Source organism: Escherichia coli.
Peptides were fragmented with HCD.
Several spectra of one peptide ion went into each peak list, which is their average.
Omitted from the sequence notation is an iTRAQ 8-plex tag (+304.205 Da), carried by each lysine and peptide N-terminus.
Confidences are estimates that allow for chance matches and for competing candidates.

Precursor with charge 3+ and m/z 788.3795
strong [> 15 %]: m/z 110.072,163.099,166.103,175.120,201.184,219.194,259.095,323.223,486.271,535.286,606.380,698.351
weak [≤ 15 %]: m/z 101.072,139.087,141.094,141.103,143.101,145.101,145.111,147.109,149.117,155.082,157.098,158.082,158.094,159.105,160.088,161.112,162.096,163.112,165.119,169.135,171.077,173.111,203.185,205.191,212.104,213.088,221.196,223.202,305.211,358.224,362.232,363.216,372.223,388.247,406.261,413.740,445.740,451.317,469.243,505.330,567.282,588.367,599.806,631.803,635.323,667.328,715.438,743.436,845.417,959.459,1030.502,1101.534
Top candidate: TVTHM[Oxidation]QDEAANFPDPVDR (confident, 99%)
Monoisotopic mass: 2362.1166 Da
Source protein: RNA polymerase-binding transcription factor DksA (dksA, P0ABS1)
Taxon: Escherichia coli
Ions assigned:
* 101.07 = Imm-Q
* 110.07 = Imm-H
* 158.09 = y1-NH3
* 175.12 = y1
* 213.09 = internal PD
* 305.21 = intact tag
* 363.22 = b4-H2O^2
* 372.22 = b4^2
* 406.26 = b1
* 445.74 = b5^2
* 469.24 = y4-NH3
* 486.27 = y4
* 505.33 = b2
* 567.28 = b7^2
* 588.37 = b3-H2O
* 606.38 = b3
* 631.80 = b8^2
* 667.33 = b9^2
* 698.35 = y6
* 715.44 = a4
* 743.44 = b4
* 845.42 = y7
* 959.46 = y8
* 1030.50 = y9
* 1101.53 = y10